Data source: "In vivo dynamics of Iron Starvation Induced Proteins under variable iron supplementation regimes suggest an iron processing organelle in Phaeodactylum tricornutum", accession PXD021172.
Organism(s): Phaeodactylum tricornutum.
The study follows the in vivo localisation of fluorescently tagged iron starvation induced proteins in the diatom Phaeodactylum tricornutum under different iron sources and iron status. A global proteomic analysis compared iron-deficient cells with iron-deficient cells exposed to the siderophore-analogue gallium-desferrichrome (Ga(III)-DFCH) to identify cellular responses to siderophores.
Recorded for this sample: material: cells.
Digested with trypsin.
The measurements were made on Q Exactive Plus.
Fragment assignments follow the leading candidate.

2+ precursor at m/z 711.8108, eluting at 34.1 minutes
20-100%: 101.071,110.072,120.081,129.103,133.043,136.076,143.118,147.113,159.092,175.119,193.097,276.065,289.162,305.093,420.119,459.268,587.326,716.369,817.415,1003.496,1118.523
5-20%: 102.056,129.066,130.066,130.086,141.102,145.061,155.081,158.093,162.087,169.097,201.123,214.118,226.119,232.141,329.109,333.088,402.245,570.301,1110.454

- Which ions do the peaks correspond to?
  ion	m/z
y1 +R	175.119
y2 +G	232.141
y3 +G	289.162
y4 +I	402.245
y5 +G	459.268
y6 +Q	587.326
y7 +E	716.369
y8 +T	817.415
y9 +W	1003.496
y10 +D	1118.523
b2 +SG	145.061
b3 +C[Carbamidomethyl]	305.093
b4 +D	420.119
y1-NH3	158.093
y6-NH3	570.301
int C[Carbamidomethyl]D	276.065
int GC[Carbamidomethyl]D	333.088
immonium Q	101.071
immonium E	102.056
immonium C(cam)	133.043
immonium W	159.092

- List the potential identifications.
  SGC[Carbamidomethyl]DWTEQGIGGR (0.99)

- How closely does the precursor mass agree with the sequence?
  The calculated m/z is 711.8070, so the error is +5.4 ppm.

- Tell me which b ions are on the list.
  b2, b3 and b4.